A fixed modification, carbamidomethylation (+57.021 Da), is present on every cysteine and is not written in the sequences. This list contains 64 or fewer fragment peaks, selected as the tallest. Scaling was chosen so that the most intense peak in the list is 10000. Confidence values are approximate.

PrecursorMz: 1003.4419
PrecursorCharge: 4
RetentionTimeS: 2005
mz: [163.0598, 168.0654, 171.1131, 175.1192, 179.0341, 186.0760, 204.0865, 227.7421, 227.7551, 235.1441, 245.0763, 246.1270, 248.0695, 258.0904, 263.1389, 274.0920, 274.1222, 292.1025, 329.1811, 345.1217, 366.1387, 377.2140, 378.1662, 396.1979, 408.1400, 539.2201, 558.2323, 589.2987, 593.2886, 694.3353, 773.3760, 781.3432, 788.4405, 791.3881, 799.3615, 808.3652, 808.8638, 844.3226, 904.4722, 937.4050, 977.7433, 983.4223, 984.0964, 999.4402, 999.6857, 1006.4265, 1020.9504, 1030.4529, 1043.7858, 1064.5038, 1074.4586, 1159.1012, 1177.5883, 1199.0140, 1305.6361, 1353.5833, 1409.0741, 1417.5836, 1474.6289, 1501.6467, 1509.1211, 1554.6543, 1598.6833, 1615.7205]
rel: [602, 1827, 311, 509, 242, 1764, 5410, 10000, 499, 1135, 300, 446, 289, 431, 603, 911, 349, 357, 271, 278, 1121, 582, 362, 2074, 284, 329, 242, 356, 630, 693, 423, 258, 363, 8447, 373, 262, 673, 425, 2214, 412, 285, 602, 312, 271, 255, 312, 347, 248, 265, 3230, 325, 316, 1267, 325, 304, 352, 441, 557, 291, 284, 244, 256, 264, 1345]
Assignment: VYDESIQLEHEGTNPCSVNNGDCSQLCLPTSETTR
Estimated confidence: high
Lower-ranked matches: -
PTMs: only the fixed ones
Formula: C162H256N48O65S3
Calculated monoisotopic mass: 4009.7364 Da
Matched intensity: 49%
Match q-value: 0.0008
Observed mass: 4009.738 Da
Order not shown by the fragments: V1-Y2, E4-N14, P15-S24, S31-E32
Ions assigned:
  175.1192 y1
  235.1441 a2
  245.0763 int DE
  246.1270 int LC-CO
  248.0695 int CS
  258.0904 int PC
  263.1389 b2
  274.1222 int LC
  329.1811 int SIQ
  345.1217 int PCS
  377.2140 y3
  378.1662 b3
  396.1979 y7++
  408.1400 int YDE
  558.2323 int PCSVN
  589.2987 y10++
  593.2886 y5
  694.3353 y6
  773.3760 y7-H2O
  791.3881 y7
  799.3615 b14-H2O++
  808.3652 b14++
  904.4722 y8
  1020.9504 b18-H2O++
  1064.5038 y9
  1177.5883 y10
  1305.6361 y11
  1409.0741 b25-NH3++
  1417.5836 b25++
  1598.6833 b14-NH3
  1615.7205 b14

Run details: The peptides result from digestion with trypsin. Fragmentation was carried out by HCD.